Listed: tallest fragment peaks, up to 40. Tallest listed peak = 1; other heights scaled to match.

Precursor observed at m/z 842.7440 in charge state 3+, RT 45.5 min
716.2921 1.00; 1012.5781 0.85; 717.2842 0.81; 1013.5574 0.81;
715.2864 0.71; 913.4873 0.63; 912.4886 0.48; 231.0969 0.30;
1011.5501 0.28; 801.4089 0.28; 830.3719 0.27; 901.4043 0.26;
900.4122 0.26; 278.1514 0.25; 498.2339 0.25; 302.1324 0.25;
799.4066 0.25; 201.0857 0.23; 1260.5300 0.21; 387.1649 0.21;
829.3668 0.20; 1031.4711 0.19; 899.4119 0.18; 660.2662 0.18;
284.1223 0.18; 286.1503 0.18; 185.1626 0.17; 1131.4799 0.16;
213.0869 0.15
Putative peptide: VIGHYTQLVWAETEAIGC[Carbamidomethyl]GYMK, probability 0.90
Calculated monoisotopic mass: 2525.2083 Da; Explained intensity: 31%; Bonds covered: 7 of 21; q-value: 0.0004; Protein: Cysteine-rich venom protein (A0A646QDZ6)
Peak annotations: a2 at 185.1626; y2 at 278.1514; AET-H2O internal at 284.1223; AET internal at 302.1324; WAE internal at 387.1649; y4 at 498.2339; y6 at 715.2864; b7 at 799.4066; y8 at 899.4119; b8 at 912.4886; b9 at 1011.5501

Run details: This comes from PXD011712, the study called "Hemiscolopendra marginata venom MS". The sample was obtained from Hemiscolopendra marginata. Sample details: material: whole venom; treatment: spiked with E. coli protein standards. Digest: trypsin. Data acquired on Q Exactive.